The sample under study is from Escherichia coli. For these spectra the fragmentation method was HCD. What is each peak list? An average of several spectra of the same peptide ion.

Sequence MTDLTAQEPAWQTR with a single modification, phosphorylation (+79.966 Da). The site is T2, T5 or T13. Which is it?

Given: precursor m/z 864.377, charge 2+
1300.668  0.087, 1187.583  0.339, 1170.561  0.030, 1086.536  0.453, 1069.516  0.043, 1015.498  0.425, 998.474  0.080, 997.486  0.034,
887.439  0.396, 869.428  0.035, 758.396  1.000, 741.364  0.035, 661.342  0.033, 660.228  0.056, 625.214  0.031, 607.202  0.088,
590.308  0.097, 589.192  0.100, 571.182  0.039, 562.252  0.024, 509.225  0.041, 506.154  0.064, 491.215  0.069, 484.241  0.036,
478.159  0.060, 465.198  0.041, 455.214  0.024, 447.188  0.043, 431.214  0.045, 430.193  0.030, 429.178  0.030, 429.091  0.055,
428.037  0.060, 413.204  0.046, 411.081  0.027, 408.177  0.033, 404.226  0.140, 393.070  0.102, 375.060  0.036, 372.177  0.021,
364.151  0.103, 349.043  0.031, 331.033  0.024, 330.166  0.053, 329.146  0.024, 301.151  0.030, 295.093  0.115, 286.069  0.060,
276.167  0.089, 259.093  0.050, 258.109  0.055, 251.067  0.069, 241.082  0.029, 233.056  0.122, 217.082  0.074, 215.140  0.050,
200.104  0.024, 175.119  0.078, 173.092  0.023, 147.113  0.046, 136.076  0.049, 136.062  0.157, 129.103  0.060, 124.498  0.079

The site is T2: MT[+79.9663]DLTAQEPAWQTR. The evidence from y10+ at 1187.583 and y11+ at 1300.668 fits T2 and not T5. y6+ at 758.396, y8+ at 1015.498 and y9+ at 1086.536 can be matched with the modification on T2, but not with it on T13.

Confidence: firm
Peak assignments: 173.092 int(TA) | 175.119 y1+ | 200.104 int(AQ) | 215.140 int(LT) | 258.109 int(QE) | 276.167 y2+ | 301.151 int(TAQ) | 329.146 int(AQE) | 330.166 int(DLT) | 404.226 y3+ | 430.193 int(TAQE) | 590.308 y4+ | 661.342 y5+ | 741.364 y6-NH3+ | 758.396 y6+ | 869.428 y7-H2O+ | 887.439 y7+ | 997.486 y8-H2O+ | 998.474 y8-NH3+ | 1015.498 y8+ | 1069.516 y9-NH3+ | 1086.536 y9+ | 1170.561 y10-NH3+ | 1187.583 y10+ | 1300.668 y11+